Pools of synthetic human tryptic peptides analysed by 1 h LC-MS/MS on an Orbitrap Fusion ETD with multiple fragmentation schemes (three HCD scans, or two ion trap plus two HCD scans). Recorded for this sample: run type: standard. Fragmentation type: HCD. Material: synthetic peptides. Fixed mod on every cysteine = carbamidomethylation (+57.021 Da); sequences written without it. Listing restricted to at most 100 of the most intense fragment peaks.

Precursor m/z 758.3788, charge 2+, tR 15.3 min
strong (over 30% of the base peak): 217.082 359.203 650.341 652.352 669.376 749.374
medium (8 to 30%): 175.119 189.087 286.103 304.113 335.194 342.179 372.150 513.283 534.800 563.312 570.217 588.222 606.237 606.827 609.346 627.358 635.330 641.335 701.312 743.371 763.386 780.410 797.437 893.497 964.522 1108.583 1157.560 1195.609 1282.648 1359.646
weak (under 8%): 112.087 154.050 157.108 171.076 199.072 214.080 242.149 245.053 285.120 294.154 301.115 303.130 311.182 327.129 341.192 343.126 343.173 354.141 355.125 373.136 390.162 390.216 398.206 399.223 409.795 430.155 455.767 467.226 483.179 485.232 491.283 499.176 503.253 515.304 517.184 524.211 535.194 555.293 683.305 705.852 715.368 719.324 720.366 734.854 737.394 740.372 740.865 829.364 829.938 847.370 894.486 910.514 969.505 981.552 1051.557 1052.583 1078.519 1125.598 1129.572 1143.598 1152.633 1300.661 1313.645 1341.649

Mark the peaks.
112.087: imm R-17, 157.108: y1-18, 175.119: y1, 189.087: a2, 199.072: b2-18, 217.082: b2, 242.149: internal-LQ, 286.103: b3-18, 303.130: internal-SGSA, 304.113: b3, 311.182: internal-PGR, 341.192: y3-18, 342.179: y3-17, 359.203: y3, 373.136: b4-18, 390.216: y7-18^2+, 399.223: y7^2+, 430.155: b5-18, 455.767: y8^2+, 491.283: y9^2+, 515.304: y4, 517.184: b6-18, 534.800: y10^2+, 535.194: b6, 555.293: y5-17, 563.312: y11^2+, 588.222: b7-18, 606.237: b7, 606.827: y12^2+, 641.335: y13-18^2+, 650.341: y13^2+, 652.352: y6-17, 669.376: y6, 701.312: b8-18, 705.852: y14-18^2+, 719.324: b8, 749.374: parent-18^2+, 780.410: y7-17, 797.437: y7, 829.364: b9-18, 847.370: b9, 893.497: y8-17, 910.514: y8, 964.522: y9-17, 981.552: y9, 1051.557: y10-17, 1108.583: y11-17, 1125.598: y11, 1157.560: b12, 1195.609: y12-17, 1282.648: y13-17, 1313.645: a14, 1341.649: b14

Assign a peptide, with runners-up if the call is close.
SESSGSALQPGRPSR
ID confidence: almost certain

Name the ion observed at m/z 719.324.
The ion at m/z 719.324 is b8, corresponding to the first 8 residues (SESSGSAL), charge 1+.